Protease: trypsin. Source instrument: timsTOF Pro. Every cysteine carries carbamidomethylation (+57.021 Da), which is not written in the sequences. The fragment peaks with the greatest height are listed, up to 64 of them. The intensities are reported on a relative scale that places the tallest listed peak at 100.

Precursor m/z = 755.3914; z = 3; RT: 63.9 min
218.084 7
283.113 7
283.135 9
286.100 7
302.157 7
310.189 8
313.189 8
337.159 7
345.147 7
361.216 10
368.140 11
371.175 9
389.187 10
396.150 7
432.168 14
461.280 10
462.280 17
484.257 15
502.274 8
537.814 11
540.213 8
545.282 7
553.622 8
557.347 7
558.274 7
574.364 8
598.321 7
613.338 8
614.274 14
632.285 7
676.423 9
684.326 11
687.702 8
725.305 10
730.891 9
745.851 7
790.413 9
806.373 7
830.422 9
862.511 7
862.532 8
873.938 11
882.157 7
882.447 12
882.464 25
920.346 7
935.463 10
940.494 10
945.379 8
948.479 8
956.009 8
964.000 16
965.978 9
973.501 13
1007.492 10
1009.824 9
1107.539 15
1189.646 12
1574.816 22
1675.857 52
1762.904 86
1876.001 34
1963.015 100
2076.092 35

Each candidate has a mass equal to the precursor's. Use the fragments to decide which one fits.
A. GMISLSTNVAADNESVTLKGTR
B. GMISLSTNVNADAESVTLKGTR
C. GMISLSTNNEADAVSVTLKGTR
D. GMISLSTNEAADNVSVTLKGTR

Option: D; peptide: GMISLSTNEAADNVSVTLKGTR. Count the b and y ions that match: 12 for A, 12 for B, 12 for C and 14 for D.

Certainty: 99%
Fragment assignments: 302.157 b3, 371.175 b4-H2O, 389.187 b4, 461.280 y4, 484.257 b5-H2O, 502.274 b5, 537.814 y10 2+, 557.347 y5-NH3, 574.364 y5, 730.891 y14 2+, 973.501 y19-NH3 2+, 1189.646 y11, 1574.816 y15, 1675.857 y16, 1762.904 y17, 1876.001 y18, 1963.015 y19, 2076.092 y20